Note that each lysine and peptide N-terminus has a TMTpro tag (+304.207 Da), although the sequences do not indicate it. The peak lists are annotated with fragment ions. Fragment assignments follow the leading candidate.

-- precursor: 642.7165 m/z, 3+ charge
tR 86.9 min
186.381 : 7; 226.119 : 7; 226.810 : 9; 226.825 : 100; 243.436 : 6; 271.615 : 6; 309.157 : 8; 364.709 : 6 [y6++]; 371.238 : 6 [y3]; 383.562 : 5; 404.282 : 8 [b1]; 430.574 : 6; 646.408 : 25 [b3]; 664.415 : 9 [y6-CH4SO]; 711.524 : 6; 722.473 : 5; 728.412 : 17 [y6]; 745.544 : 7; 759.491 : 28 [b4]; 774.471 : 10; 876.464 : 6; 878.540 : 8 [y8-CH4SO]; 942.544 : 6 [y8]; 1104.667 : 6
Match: VLEIPQTLPM(+15.99)LPVR
Confidence: very likely
Competing matches: none
PTMs: oxidation on M10 | Chemical formula: C82[13C]7H153N19[15N]2O23S | Intensity explained: 37% | Protein match: Lon protease 2 (lon2, Q6MGP8) | Residues: 7-20 | Organism: Bdellovibrio bacteriovorus

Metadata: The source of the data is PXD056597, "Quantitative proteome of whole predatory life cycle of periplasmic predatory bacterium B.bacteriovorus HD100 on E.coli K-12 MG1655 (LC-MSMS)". This sample is of Bdellovibrio bacteriovorus HD100 origin. Sample conditions: strain: HD100 and K-12 MG1655; material: cell pellet; genotype: wild type; medium: Ca/HEPES buffer. Cleaved with trypsin. Source instrument: Orbitrap Fusion Lumos.